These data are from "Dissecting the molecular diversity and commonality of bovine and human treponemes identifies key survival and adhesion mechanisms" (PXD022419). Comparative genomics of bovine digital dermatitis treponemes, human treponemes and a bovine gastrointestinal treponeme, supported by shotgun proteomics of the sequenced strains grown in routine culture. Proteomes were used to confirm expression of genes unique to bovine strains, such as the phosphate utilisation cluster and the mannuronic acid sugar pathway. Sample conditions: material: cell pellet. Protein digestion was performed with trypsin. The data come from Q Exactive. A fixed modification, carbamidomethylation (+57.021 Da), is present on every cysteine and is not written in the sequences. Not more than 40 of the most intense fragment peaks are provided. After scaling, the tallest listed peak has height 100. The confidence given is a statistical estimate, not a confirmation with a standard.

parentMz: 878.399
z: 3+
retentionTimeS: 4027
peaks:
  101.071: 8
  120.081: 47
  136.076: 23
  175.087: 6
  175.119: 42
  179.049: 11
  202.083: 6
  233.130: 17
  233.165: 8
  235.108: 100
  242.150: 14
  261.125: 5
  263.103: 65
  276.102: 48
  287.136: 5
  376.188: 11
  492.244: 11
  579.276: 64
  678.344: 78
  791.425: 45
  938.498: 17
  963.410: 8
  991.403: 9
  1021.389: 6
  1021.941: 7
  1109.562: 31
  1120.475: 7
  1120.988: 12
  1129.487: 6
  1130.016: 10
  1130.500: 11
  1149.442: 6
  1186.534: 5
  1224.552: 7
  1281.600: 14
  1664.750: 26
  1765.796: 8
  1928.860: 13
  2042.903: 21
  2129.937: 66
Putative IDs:
1. DFIQSNYTPYTGDGNFLVSSTER and a sodium ion in place of a proton (+21.982 Da), position not fixed by the fragments (probable)
Source protein: Formate acetyltransferase (pflB, A0AAE6IX37) | Precursor neutral mass: 2632.175 Da
Explained peaks: 235.108 a2, 678.344 y6, 2129.937 y19, 263.103 b2, 579.276 y5, 120.081 immonium F, 791.425 y7, 175.119 y1, 1109.562 y10, 1664.750 y15, 136.076 immonium Y, 2042.903 y18, 938.498 y8, 233.130 int(PY-CO), 242.150 int(IQ), 1928.860 y17, 1120.988 y20-NH3²⁺, 376.188 b3, 492.244 y4, 1765.796 y16, 101.071 immonium Q, 1129.487 y20²⁺, 202.083 int(SN), 261.125 int(PY), 287.136 y2-NH3